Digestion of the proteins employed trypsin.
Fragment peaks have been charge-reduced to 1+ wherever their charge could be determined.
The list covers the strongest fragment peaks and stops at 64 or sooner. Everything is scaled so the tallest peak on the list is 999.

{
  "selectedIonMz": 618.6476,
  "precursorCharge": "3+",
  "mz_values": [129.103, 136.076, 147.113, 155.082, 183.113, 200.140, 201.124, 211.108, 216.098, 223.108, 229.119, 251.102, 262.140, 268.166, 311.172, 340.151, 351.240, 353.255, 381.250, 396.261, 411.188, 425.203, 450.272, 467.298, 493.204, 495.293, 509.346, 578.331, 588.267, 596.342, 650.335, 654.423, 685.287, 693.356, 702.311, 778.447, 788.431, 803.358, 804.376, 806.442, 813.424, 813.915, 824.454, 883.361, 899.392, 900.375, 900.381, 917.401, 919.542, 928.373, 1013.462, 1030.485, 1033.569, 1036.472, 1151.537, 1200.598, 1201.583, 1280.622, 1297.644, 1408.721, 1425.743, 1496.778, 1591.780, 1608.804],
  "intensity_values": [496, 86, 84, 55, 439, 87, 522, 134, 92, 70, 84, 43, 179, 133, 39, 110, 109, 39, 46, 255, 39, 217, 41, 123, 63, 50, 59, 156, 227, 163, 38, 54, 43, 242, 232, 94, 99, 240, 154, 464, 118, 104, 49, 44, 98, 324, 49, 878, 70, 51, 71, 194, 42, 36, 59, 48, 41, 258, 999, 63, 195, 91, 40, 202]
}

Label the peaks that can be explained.
147.113 is y1 | 262.140 is y2 | 425.203 is y3 | 588.267 is y4 | 702.311 is y5 | 803.358 is y6 | 917.401 is y7 | 1030.485 is y8 | 1200.598 is y10 | 1297.644 is y11 | 1425.743 is y12 | 1496.778 is y13 | 229.119 is b2 | 824.454 is b8 | 129.103 is y1-H2O | 685.287 is y5-NH3 | 899.392 is y7-H2O | 900.375 is y7-NH3 | 1013.462 is y8-NH3 | 1280.622 is y11-NH3 | 1408.721 is y12-NH3 | 1608.804 is y14-NH3 | 211.108 is b2-H2O | 340.151 is b3-H2O | 411.188 is b4-H2O | 693.356 is b7-H2O | 806.442 is b8-H2O | 1033.569 is b10-H2O | 201.124 is a2 | 155.082 is PG internal | 200.140 is AK internal | 216.098 is NT internal | 268.166 is PGL internal | 381.250 is PGLI internal | 396.261 is KPGL internal | 493.204 is NTNY internal | 495.293 is PGLIN internal | 596.342 is PGLINT internal | 136.076 is immonium Y

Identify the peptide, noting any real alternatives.
EVEAKPGLINTNYYDK
P(correct): 99%

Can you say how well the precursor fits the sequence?
That is an error of +0.1 ppm, since the calculated m/z is 618.6475.

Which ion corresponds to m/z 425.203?
m/z 425.203 is due to y3, that is, the last 3 residues (YDK), charge 1+.

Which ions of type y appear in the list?
y1, y2, y3, y4, y5, y6, y7, y8, y10, y11, y12 and y13.

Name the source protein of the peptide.
Glycine cleavage system H protein (LOC113497827, A0A7E5VYH4, Trichoplusia ni), residues 116 to 131.